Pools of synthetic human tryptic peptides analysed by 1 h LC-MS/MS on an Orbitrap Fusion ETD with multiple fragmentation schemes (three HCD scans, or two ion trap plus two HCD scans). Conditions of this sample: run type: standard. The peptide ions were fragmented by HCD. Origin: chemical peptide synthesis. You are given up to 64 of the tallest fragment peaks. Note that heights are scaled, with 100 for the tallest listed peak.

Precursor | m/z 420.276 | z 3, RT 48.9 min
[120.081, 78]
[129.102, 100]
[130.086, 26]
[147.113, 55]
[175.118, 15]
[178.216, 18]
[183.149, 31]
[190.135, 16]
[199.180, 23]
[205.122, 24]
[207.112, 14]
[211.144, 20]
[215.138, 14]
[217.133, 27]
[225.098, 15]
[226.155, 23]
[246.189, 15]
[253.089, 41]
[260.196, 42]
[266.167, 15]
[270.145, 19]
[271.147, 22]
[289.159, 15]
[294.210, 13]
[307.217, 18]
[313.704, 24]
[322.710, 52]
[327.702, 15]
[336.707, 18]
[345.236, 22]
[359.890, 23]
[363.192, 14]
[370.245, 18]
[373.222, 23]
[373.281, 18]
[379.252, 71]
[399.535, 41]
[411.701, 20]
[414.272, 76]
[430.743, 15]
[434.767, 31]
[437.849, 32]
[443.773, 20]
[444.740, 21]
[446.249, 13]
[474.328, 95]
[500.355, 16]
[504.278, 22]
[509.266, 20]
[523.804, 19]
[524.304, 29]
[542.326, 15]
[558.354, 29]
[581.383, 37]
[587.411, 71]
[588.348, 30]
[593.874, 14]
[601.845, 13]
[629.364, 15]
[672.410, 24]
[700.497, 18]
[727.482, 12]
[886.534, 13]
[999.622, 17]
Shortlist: {"PFKVSLLTIIK": "very high"}
Modified residues: none; Chemical formula: C62H107N13O14; Theoretical neutral mass: 1257.8060 Da; Matched intensity: 47%; Backbone bonds with an ion: 8 of 10; Precursor neutral mass: 1257.806 Da
Peak labels: 147.113 = y1, 260.196 = y2, 373.281 = y3, 474.328 = y4, 587.411 = y5, 294.210 = y5++, 700.497 = y6, 581.383 = y10++, 373.222 = b3, 672.410 = b6, 336.707 = b6++, 886.534 = b8, 443.773 = b8++, 999.622 = b9, 129.102 = y1-H2O, 130.086 = y1-NH3, 327.702 = b6-H2O++, 434.767 = b8-H2O++, 217.133 = a2, 414.272 = parent-H2O+++, 215.138 = LT internal, 120.081 = Imm-F